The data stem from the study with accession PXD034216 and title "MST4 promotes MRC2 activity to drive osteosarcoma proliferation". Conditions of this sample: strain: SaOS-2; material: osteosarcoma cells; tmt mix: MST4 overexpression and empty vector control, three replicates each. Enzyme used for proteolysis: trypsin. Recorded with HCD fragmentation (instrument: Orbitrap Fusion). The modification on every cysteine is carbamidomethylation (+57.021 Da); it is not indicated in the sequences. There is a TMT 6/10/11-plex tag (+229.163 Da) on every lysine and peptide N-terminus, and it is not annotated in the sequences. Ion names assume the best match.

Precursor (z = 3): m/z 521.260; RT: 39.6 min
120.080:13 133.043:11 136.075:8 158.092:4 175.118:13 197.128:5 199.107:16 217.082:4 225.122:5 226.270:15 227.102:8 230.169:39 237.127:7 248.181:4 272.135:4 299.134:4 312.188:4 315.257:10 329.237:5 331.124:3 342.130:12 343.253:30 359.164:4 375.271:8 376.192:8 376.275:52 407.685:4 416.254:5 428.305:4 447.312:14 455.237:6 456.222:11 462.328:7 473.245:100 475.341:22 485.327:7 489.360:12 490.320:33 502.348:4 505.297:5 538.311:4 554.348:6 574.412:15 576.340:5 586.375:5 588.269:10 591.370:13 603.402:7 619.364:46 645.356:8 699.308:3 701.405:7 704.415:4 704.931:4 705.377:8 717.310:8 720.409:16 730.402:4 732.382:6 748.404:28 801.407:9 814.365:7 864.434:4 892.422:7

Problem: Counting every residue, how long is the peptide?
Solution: The peptide has 11 residues.

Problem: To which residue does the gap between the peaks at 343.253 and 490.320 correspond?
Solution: The gap comes to 147.067. The residue that fits is phenylalanine (F), residue mass 147.068.

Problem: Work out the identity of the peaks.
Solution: 175.12: y1, 376.19: y3, 473.25: y4, 237.13: y4++, 588.27: y5, 717.31: y6, 359.16: y6++, 814.37: y7, 407.69: y7++, 343.25: b1, 490.32: b2, 619.36: b3, 748.40: b4, 158.09: y1-NH3, 272.14: y2-NH3, 455.24: y4-H2O, 456.22: y4-NH3, 699.31: y6-H2O, 730.40: b4-H2O, 315.26: a1, 462.33: a2, 591.37: a3, 720.41: a4, 199.11: int(EP-CO), 227.10: int(EP), 299.13: int(PSN), 342.13: int(PED), 120.08: imm(F), 230.17: intact tag

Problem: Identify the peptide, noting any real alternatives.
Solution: LFEEPEDPSNR, probability 99%

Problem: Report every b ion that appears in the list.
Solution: b1, b2, b3 and b4.